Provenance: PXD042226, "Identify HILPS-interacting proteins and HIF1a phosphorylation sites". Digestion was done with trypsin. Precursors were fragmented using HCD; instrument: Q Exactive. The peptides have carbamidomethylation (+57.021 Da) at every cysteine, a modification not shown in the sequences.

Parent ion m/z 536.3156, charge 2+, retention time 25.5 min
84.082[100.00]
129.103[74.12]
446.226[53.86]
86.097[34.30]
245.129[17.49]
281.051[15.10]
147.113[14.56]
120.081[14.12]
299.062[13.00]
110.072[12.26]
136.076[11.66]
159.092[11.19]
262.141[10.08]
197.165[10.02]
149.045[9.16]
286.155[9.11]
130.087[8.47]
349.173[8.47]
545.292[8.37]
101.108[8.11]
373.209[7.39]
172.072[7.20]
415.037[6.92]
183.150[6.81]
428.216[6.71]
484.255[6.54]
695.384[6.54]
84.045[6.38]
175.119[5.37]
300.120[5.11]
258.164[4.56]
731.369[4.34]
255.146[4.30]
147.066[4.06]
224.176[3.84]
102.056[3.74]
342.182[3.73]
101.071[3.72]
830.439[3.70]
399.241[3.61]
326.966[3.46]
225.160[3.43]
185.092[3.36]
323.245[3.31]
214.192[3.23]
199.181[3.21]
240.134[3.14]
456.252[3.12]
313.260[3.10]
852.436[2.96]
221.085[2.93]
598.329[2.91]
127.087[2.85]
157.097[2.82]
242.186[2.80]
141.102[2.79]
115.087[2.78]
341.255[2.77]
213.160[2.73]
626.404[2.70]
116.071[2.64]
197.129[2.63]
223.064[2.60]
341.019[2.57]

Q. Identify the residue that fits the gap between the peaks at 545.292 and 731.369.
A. Difference 186.077, in line with tryptophan (W) (residue mass 186.079).

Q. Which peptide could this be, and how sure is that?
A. KLVWVPSDK
ID confidence: 0.99

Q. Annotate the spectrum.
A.
m/z 84.082: imm(K-NH3)
m/z 86.097: imm(L/I)
m/z 101.108: a(1)
m/z 129.103: y(1)-H2O
m/z 130.087: y(1)-NH3
m/z 147.113: y(1)
m/z 159.092: imm(W)
m/z 214.192: a(2)
m/z 224.176: b(2)-H2O
m/z 225.160: b(2)-NH3
m/z 242.186: b(2)
m/z 262.141: y(2)
m/z 300.120: int PSD
m/z 313.260: a(3)
m/z 323.245: b(3)-H2O
m/z 341.255: b(3)
m/z 349.173: y(3)
m/z 399.241: int LVW
m/z 428.216: y(4)-H2O
m/z 446.226: y(4)
m/z 545.292: y(5)
m/z 626.404: b(5)
m/z 731.369: y(6)
m/z 830.439: y(7)

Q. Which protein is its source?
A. Myosin-9 (MYH9, P35579), residues 30 to 38.

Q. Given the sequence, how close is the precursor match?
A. We calculate m/z 536.3135, so the error is +3.9 ppm.